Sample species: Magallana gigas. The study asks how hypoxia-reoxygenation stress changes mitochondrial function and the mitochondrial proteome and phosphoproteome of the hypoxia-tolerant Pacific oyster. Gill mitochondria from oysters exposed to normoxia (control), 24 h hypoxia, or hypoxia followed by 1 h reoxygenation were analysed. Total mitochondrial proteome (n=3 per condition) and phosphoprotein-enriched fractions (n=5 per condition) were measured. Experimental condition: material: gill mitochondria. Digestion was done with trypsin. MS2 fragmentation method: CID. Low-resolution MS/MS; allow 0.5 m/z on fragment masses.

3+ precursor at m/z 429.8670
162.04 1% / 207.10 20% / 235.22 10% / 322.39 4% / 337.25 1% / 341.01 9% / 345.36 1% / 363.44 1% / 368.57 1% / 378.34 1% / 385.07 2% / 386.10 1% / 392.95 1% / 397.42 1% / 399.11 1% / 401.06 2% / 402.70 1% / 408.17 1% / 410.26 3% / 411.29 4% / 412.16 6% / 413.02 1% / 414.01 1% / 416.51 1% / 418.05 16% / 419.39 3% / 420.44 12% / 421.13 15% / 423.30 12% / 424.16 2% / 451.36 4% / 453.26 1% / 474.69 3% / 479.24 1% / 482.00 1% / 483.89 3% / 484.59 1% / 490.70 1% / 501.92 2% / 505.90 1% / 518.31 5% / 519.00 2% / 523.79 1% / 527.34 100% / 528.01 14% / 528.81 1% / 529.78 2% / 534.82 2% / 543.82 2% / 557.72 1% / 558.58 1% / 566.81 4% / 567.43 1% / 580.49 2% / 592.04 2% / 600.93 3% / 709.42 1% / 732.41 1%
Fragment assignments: y3 +EFR 451.36, y8++ 527.34, y9++ +F 600.93, b2 +SF 235.22, b7++ 419.39, y9-H2O++ 592.04, a2 207.10
Top candidate: SFSKEEEEFR, firm
Molecular formula: C56H82N14O21; Calculated monoisotopic mass: 1286.5779 Da; Bonds covered: 3 of 9; Taxon: Magallana gigas; Neutral mass: 1286.579 Da